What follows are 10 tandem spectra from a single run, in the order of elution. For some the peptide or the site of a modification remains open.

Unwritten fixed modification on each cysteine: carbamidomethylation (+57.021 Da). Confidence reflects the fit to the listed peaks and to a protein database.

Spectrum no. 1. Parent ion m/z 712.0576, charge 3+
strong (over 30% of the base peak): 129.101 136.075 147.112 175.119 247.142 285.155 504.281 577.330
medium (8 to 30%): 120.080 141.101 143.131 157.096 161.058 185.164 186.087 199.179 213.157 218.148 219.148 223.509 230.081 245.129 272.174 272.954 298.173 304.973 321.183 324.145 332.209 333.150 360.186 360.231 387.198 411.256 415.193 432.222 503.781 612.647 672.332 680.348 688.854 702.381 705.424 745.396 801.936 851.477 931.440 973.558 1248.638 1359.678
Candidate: VGQFVLIQGEDNKKPYVAK selected as M+1
Posterior probability: 99%
Molecular formula: C98H157N25O28; Neutral mass: 2133.151 Da (M+1 peak); Order taken from the database: V1-G2, G9-K13, P15-V17
Fragment ions:
immonium F: 120.08
a2: 129.10
immonium Y: 136.08
y1: 147.11
b2: 157.10
internal VL-CO: 185.16
internal GQ: 186.09
internal VL: 213.16
y2: 218.15
internal FV-CO: 219.15
internal FV: 247.14
b3: 285.16
internal GQF: 333.15
internal PYV: 360.19
b4-NH3: 415.19
b4: 432.22
y5: 577.33
y12-NH3++: 680.35
y12++: 688.85
y6: 705.42
y13++: 745.40
y14++: 801.94
y15++: 851.48
y11: 1248.64
y12-NH3: 1359.68

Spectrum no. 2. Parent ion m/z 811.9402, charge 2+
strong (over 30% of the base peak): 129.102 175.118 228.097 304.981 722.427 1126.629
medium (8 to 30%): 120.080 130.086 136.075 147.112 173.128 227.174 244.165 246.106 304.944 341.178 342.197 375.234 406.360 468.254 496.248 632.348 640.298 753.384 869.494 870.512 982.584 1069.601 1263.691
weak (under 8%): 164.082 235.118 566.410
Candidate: ASSLHGSLFPHLSLR selected as M+1
Posterior probability: 99%
Molecular formula: C73H116N22O20; Neutral mass: 1621.866 Da (M+1 peak); Order taken from the database: A1-S3, P10-L12, S13-L14
Fragment ions:
immonium F: 120.08
y1: 175.12
b3-H2O: 228.10
internal PH: 235.12
b3: 246.11
b4-H2O: 341.18
y3: 375.23
a5: 468.25
b5: 496.25
y11++: 632.35
b7: 640.30
y6: 722.43
b8: 753.38
y7: 869.49
y8: 982.58
y9: 1069.60
y10: 1126.63
y11: 1263.69

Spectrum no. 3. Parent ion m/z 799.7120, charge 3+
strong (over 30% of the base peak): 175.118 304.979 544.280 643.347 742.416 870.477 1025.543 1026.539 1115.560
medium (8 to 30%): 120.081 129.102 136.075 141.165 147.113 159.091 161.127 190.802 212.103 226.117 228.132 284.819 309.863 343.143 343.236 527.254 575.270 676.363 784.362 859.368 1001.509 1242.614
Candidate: GPM(+15.99)PSGIQGPNPMNMGAVVPQGSR selected as M+2
Posterior probability: 85%
Molecular formula: C99H163N31O32S3; Neutral mass: 2396.114 Da (M+2 peak); Order taken from the database: G1-Q8, G9-M13, G16-A17, P20-S23
Fragment ions:
y1: 175.12
internal PN: 212.10
internal PQ: 226.12
internal GAV: 228.13
internal NPM: 343.14
y5-NH3: 527.25
y5: 544.28
y6: 643.35
y7: 742.42
b8: 784.36
y9: 870.48
y10: 1001.51
y11: 1115.56

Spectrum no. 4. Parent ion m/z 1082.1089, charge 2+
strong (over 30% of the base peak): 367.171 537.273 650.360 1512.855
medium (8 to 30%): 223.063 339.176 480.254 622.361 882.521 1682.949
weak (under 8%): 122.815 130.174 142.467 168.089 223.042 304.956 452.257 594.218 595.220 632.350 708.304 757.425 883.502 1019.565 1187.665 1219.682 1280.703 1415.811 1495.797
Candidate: SAAHIGLPPVTVHPGQALQLR selected as M+1
Posterior probability: 90%
Molecular formula: C97H160N30O26; Neutral mass: 2162.203 Da (M+1 peak); Order taken from the database: S1-H4, P9-V10, T11-V12, P14-R21
Fragment ions:
a4: 339.18
b4: 367.17
a5: 452.26
b5: 480.25
b6: 537.27
a7: 622.36
b7-H2O: 632.35
b7: 650.36
y8: 882.52
y9: 1019.57
y11: 1219.68
b13: 1280.70
y13: 1415.81
y14: 1512.86
y16: 1682.95

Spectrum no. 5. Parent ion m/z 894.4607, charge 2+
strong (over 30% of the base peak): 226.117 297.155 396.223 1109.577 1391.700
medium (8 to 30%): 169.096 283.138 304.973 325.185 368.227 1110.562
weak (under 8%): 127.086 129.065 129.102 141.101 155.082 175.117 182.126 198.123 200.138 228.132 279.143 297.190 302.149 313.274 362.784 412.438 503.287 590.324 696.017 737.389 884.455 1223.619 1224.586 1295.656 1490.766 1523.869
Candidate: APQVPANPQFFSLSQR selected as M+1
Posterior probability: 99%
Molecular formula: C81H123N23O23; Neutral mass: 1786.907 Da (M+1 peak); Order taken from the database: A1-P2, P5-A6, P8-Q9, L13-Q15
Fragment ions:
a2: 141.10
b2: 169.10
y1: 175.12
internal PQ-CO: 198.12
internal QV-CO: 200.14
internal PQ: 226.12
internal QV: 228.13
b3-H2O: 279.14
internal PAN: 283.14
b3: 297.16
internal PQV: 325.19
a4: 368.23
b4: 396.22
y4: 503.29
y5: 590.32
y6: 737.39
y7: 884.46
y9: 1109.58
y10: 1223.62
y12: 1391.70
y13: 1490.77

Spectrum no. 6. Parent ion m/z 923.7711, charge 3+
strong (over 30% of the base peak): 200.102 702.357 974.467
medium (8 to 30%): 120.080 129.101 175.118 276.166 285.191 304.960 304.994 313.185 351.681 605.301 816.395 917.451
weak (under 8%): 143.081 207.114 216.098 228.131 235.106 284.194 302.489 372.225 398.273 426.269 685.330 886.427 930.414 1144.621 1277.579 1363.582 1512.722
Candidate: AAGLLGTNSVSFSQASGNMGTNPPTMTR selected as M+2
Posterior probability: 85%
Molecular formula: C114H187N35O41S2; Neutral mass: 2768.291 Da (M+2 peak); Order taken from the database: G6-M19, P24-M26
Fragment ions:
immonium F: 120.08
b2: 143.08
y1: 175.12
b3: 200.10
internal SF-CO: 207.11
internal TN: 216.10
internal SF: 235.11
y2: 276.17
internal GLL: 284.19
a4: 285.19
b4: 313.19
y6++: 351.68
a5: 398.27
b5: 426.27
y5: 605.30
y6-NH3: 685.33
y6: 702.36
y7: 816.40
y8: 917.45
y9: 974.47

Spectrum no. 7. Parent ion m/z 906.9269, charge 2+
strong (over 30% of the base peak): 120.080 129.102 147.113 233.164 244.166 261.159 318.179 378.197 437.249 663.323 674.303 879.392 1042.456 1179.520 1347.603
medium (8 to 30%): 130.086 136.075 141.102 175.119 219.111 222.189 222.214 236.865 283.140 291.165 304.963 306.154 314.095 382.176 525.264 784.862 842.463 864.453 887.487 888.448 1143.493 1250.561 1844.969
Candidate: IFGFPAHYTDVSNMGR selected as M+1
Posterior probability: 99%
Molecular formula: C82H118N22O23S; Neutral mass: 1811.839 Da (M+1 peak); Order taken from the database: I1-F2, T9-D10, V11-G15
Fragment ions:
immonium F: 120.08
immonium Y: 136.08
y1: 175.12
a2: 233.16
b2: 261.16
internal PAH: 306.15
b3: 318.18
y6: 663.32
y12++: 674.30
y8: 879.39
y9: 1042.46
y10: 1179.52
y11: 1250.56
y12: 1347.60

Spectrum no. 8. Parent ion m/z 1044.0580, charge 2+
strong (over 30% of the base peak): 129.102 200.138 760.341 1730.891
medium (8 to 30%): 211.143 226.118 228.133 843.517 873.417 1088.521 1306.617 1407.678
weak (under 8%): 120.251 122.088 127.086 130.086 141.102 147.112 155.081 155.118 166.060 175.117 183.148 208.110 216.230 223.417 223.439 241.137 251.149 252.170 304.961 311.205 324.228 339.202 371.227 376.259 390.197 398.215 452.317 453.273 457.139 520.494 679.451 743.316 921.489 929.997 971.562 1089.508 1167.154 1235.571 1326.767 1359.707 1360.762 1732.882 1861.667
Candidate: NIKPLLTAFSQLPGSENEK selected as M+1
Posterior probability: 99%
Molecular formula: C93H152N24O30; Neutral mass: 2086.101 Da (M+1 peak); Order taken from the database: N1-I2, S10-Q11, P13-E16, N17-E18
Fragment ions:
internal PG-CO: 127.09
y1-H2O: 129.10
y1-NH3: 130.09
y1: 147.11
internal PG: 155.08
internal PL-CO: 183.15
a2: 200.14
internal PL: 211.14
b2: 228.13
internal PLL: 324.23
b3-NH3: 339.20
y3: 390.20
internal IKPL: 452.32
b4: 453.27
b6: 679.45
y7-NH3: 743.32
y7: 760.34
y8: 873.42
y17-NH3++: 921.49
y17++: 930.00
y10: 1088.52
y11: 1235.57
y12: 1306.62
b12: 1326.77
y13: 1407.68
y16: 1730.89

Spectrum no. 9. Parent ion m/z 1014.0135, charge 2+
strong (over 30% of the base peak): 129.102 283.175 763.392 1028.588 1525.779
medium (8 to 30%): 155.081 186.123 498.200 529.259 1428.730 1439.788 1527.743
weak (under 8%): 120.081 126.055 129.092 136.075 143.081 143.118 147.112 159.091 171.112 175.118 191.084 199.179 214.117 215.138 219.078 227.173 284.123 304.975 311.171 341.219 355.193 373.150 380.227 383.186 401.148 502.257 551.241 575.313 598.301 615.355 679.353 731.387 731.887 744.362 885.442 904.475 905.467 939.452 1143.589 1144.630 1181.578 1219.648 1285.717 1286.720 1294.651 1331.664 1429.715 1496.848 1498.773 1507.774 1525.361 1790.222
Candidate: SMPGKPPGMDPIGIMASALR selected as M+1
Posterior probability: 85%
Molecular formula: C87H148N24O25S3; Neutral mass: 2026.012 Da (M+1 peak); Order taken from the database: S1-M2, P3-G4, G8-D10, P11-L19
Fragment ions:
y1: 175.12
a2: 191.08
b2: 219.08
internal PGK: 283.18
b4: 373.15
internal PGKP: 380.23
internal PGMD: 401.15
internal PPGMD: 498.20
b6: 598.30
y15++: 763.39
y18++: 904.48
y10: 1028.59
y13: 1331.66
y14: 1428.73
y15-H2O: 1507.77
y15: 1525.78

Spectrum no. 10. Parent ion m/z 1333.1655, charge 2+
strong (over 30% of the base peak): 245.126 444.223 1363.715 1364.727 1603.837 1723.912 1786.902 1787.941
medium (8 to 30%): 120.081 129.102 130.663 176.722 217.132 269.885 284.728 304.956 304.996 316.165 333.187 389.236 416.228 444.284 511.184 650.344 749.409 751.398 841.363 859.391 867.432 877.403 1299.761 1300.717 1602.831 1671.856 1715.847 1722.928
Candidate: SGTSTPFAQPSPAAPGM(+15.99)LVVTNFLEK selected as M+2
Posterior probability: 55%
Other contenders: SGTSTPFAQPSPAAP(+15.99)GMLVVTNFLEK selected as M+2 (5%)
Neutral mass: 2664.316 Da (M+2 peak)
Fragment ions for the first candidate:
immonium F: 120.08
y1-H2O: 129.10
y3: 389.24
y5: 650.34
y6: 751.40
b9-H2O: 859.39
b9: 877.40
y12: 1363.72
y12 isotope: 1364.73
y15: 1602.83
y15 isotope: 1603.84
y16-H2O: 1671.86
y17-CH4SO: 1722.93
y17: 1786.90

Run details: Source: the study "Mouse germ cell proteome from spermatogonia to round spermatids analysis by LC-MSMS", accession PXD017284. Biological source: Mus musculus. Experimental condition: material: male germ cells; fraction: fraction 5. Digestion protease: trypsin. The peptide ions were fragmented by HCD; the mass spectrometer was Q Exactive HF.